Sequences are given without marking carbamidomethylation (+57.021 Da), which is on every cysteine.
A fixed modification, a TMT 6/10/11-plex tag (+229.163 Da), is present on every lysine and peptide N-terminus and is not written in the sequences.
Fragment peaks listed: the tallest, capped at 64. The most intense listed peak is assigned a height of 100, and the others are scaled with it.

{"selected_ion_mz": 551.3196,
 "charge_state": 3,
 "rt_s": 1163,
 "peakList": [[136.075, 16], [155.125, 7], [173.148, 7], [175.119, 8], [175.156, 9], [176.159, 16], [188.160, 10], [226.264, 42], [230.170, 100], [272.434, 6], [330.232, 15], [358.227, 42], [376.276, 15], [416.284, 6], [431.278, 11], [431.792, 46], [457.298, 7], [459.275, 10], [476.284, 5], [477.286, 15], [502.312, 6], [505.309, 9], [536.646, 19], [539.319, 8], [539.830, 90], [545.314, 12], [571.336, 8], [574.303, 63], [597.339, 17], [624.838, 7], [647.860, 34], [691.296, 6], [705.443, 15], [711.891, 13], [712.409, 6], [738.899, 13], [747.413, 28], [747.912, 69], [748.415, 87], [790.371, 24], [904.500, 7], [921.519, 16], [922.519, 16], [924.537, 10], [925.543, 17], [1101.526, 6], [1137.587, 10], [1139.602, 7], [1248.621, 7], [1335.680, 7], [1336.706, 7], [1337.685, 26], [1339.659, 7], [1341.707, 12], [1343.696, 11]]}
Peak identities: 230.170 is whole tag, 539.830 is y5(2+), 574.303 is b3, 431.792 is y3(2+), 358.227 is b1, 647.860 is y7(2+), 790.371 is b5, 597.339 is y6(2+), 376.276 is y1, 330.232 is a1, 545.314 is precursor-H2O(3+), 431.278 is a2, 459.275 is b2, 505.309 is y2
Top hit: QTN(deam)TDKEK
Estimated probability: 0.99
PTMs: deamidation on N3; Molecular formula: C62[13C]12H125N14[15N]3O24; Monoisotopic mass: 1650.9397 Da; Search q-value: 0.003; From protein: Thyroid hormone receptor-associated protein 3 (THRAP3, Q9Y2W1); Residues the ladder does not order: T4-D5

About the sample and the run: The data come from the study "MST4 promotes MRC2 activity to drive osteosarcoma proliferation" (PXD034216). The sample analysed here came from Homo sapiens. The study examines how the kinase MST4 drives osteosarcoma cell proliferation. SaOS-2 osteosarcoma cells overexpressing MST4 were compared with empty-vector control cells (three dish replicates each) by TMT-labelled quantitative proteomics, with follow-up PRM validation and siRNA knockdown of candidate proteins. Experimental condition: strain: SaOS-2; material: osteosarcoma cells; tmt mix: MST4 overexpression and empty vector control, three replicates each. Proteins were subjected to digestion with trypsin. Spectra from Orbitrap Fusion, fragmentation method HCD.